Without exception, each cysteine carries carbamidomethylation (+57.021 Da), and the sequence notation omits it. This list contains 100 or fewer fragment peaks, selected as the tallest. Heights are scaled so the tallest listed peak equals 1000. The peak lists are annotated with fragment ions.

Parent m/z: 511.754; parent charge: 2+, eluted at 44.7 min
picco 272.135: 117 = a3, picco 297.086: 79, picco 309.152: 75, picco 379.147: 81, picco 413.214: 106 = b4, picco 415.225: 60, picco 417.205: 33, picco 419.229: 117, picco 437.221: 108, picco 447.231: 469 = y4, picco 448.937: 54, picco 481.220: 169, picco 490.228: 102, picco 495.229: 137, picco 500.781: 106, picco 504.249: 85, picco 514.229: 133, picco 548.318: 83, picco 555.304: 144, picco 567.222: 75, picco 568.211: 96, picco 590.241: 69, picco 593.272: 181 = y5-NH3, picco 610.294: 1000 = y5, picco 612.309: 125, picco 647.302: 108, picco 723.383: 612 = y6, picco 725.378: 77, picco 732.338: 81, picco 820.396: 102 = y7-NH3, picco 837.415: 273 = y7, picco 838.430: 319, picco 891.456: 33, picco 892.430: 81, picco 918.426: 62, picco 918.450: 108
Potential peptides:
1) NANIYSANR	confident, 99%
PTMs: none; Chemical formula: C42H67N15O15; Calculated mass: 1021.4941 Da; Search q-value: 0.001; Order not shown by the fragments: N1-A2, S6-R9

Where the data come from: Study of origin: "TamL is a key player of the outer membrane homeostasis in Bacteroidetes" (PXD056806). The sample under study is from Flavobacterium johnsoniae. The sample: medium: CYE medium. The protease used was trypsin. Acquired on timsTOF Pro.